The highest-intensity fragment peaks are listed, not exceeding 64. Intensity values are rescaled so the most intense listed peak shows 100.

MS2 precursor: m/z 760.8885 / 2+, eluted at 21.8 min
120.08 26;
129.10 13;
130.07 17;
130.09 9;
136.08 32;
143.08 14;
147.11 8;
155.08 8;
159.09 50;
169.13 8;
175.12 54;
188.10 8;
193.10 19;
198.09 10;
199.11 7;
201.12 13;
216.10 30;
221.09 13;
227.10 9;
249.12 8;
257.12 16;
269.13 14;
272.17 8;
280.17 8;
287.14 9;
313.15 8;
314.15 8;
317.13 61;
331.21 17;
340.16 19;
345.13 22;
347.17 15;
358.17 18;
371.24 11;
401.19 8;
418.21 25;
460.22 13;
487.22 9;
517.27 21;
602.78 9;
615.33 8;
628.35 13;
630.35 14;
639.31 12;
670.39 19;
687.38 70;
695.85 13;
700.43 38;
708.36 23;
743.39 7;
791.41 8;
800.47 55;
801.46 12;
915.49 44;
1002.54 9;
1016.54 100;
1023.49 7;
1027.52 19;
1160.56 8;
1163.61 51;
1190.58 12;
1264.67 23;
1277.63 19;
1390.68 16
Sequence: AANTFTDLGLVAGDR (99%)
Elemental formula: C65H105N19O23
Calculated mass: 1519.7631 Da
Precursor mass error: -0.4 ppm
Share of listed intensity explained: 50%
Residues whose order the peaks leave open: G13-D14
Labelled peaks:
1016.54 → y10
687.38 → y7
800.47 → y8
175.12 → y1
1163.61 → y11
915.49 → y9
216.10 → int NT
120.08 → imm F
418.21 → y4
1264.67 → y12
517.27 → y5
340.16 → b4-H2O
358.17 → b4
257.12 → b3
347.17 → y3
143.08 → b2
630.35 → y6
269.13 → int ANT-H2O
198.09 → int NT-H2O
287.14 → int ANT
249.12 → int TF
188.10 → int NT-CO

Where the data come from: The protease here was trypsin. Instrument and fragmentation method: Q Exactive HF, HCD.